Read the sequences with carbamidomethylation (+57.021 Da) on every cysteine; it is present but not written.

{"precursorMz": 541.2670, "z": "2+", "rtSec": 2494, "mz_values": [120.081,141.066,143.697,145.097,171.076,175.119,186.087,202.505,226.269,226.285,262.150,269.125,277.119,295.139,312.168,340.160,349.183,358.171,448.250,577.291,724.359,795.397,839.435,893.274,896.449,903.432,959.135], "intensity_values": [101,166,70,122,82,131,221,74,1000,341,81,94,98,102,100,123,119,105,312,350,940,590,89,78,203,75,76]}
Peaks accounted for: 175.119 (y1) | 262.150 (y2) | 349.183 (y3) | 448.250 (y4) | 577.291 (y5) | 724.359 (y6) | 795.397 (y7) | 896.449 (y8) | 186.087 (b3) | 358.171 (b5) | 269.125 (b4-H2O) | 340.160 (b5-H2O) | 277.119 (FE internal) | 120.081 (F immonium)
Best hit: GGATAFEVSSR, almost certain
Mods: none | Chemical formula: C45H72N14O17 | Monoisotopic mass: 1080.5200 Da | Matched intensity: 59% | Bond coverage: 8 of 10 | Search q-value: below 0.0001 | Residues the ladder does not order: G1-A3

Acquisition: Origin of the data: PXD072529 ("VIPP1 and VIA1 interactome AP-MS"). Species in the dataset: Synechocystis sp. PCC 6803 and Chlamydomonas reinhardtii. The study identifies interaction partners of the chloroplast protein VIA1 and the thylakoid remodelling factor VIPP1, using FLAG and anti-VIPP1 co-immunoprecipitation with mass spectrometry in Chlamydomonas reinhardtii under standard and high light, in wild type and via1 backgrounds, with bead-only or untagged controls. A FLAG IP of a tagged VIA1 ortholog in Synechocystis sp. PCC 6803 tests conservation. Recorded for this sample: extract: co-immunoprecipitation eluate, in-gel trypsin digest. The peptides come from proteins digested with trypsin. Fragmentation used: HCD.